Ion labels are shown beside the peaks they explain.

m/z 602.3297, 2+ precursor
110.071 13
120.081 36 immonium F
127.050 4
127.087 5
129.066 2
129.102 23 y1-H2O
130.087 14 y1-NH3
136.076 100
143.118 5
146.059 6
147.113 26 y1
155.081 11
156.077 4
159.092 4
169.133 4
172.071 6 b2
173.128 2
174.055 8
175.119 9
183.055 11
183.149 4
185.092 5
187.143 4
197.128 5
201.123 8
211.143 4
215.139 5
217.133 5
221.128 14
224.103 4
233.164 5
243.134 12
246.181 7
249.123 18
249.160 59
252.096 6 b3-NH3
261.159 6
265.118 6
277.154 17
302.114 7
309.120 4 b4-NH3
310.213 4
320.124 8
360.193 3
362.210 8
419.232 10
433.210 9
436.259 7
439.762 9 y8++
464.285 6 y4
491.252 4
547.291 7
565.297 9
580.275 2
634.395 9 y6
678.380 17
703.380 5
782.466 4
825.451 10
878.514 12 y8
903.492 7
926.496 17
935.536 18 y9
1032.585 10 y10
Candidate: GNPGPFGLFGIK
Posterior probability: 99%
Close rivals: none close
Modified residues: none
Molecular formula: C58H86N14O14
Theoretical neutral mass: 1202.6448 Da
Precursor error: +0.0 ppm
Bonds covered: 6 of 11
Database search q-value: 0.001
Protein: Collagen alpha-1(IV) chain (LOC118273020, A0A9R0ENF3)

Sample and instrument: Organisms in this study: Spodoptera frugiperda and Trichoplusia ni. Conditions of this sample: strain: Sf21; material: cells; extract: tryptic peptides, high pH reversed-phase prefractionated; method: MaxQuant Andromeda peak list, HCD FTMS. The proteins underwent trypsin digestion. Note that fragments of known charge are reported as if singly charged.